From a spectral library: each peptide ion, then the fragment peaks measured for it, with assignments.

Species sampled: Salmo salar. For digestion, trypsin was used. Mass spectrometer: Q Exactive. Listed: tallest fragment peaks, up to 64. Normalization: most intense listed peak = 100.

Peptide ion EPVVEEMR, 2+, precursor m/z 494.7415
158.0924 : 11% [y1-NH3]
171.1489 : 25%
175.1188 : 38% [y1]
181.0968 : 31%
209.0919 : 30% [b2-H2O]
229.1181 : 11% [int(VE)]
280.1656 : 23%
289.1335 : 12% [y2-NH3]
303.2132 : 24%
306.1589 : 64% [y2]
358.1612 : 3% [int(VEE)]
379.2347 : 9%
401.2144 : 2%
417.1913 : 7% [y3-H2O]
418.2404 : 7%
435.2019 : 39% [y3]
468.2601 : 3%
506.2430 : 9%
546.2357 : 19% [y4-H2O]
559.2513 : 8%
564.2447 : 100% [y4]
588.3450 : 15%
605.3145 : 7%
645.3206 : 3%
663.3113 : 87% [y5]
701.4313 : 2%
702.3301 : 7%
719.3589 : 20%
731.3237 : 2%
762.3806 : 52% [y6]
816.4562 : 4%
818.4260 : 13%
834.4061 : 4%
860.4257 : 2%
889.4637 : 3%
Estimated confidence: 99%

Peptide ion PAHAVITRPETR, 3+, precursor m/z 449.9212
169.0968 : 4% [b2]
173.1286 : 4%
175.1189 : 17% [y1]
181.1085 : 17% [int(AH-CO)]
189.7968 : 3%
194.1287 : 4%
209.1031 : 35% [int(AH)]
251.6356 : 4% [y4(2+)]
276.1665 : 52% [y2]
280.1395 : 7% [int(AHA)]
308.1700 : 4% [int(HAV)]
379.2120 : 5%
393.8909 : 53% [y10(3+)]
397.2180 : 5%
406.2250 : 5%
417.5709 : 8% [y11(3+)]
420.8943 : 5%
436.7508 : 16% [y7(2+)]
486.2861 : 46% [y8(2+)]
499.1057 : 4%
502.2630 : 21% [y4]
521.8035 : 100% [y9(2+)]
590.3330 : 43% [y10(2+)]
625.8502 : 37% [y11(2+)]
669.6289 : 4%
687.6578 : 5%
742.3863 : 9% [y6-NH3]
855.4699 : 6% [y7-NH3]
1134.6550 : 6%
Estimated confidence: 99%